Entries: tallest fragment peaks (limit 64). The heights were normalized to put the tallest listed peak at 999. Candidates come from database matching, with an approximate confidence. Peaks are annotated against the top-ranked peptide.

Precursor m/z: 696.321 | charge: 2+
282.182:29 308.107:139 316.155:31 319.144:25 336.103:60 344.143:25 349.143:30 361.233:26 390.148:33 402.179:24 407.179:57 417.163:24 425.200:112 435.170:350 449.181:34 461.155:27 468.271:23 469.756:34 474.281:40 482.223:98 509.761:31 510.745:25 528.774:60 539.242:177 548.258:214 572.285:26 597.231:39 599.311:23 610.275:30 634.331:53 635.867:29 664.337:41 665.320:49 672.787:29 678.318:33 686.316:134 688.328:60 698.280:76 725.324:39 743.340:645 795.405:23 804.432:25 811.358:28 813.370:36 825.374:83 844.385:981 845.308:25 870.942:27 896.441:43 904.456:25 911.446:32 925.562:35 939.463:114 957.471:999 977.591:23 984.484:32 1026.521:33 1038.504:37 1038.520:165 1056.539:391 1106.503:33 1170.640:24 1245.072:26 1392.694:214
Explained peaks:
y(3)	425.200
y(4)	482.223
y(5)	539.242
y(6)	686.316
y(7)	743.340
y(8)	844.385
y(9)	957.471
y(10)	1056.539
y(10)++	528.774
b(2)	336.103
b(3)	435.170
b(4)	548.258
y(7)-H2O	725.324
y(9)-H2O	939.463
y(10)-H2O	1038.520
b(3)-H2O	417.163
b(6)-H2O	688.328
a(2)	308.107
a(3)	407.179
Possible sequences:
  C(+119.00)LVLTGFGGYDK, 0.85
Share of listed intensity explained: 74%
Cleavages seen: 8 of 11
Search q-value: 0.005
Species: Homo sapiens
Order not shown by the fragments: C1-L2, Y10-K12

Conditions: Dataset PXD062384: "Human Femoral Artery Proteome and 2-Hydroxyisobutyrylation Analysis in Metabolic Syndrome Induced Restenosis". Derived from Homo sapiens. Digested with trypsin. Tandem mass spectra were obtained on timsTOF Pro. Peaks come from MaxQuant's processed lists, in which most multiply charged fragments are given as 1+.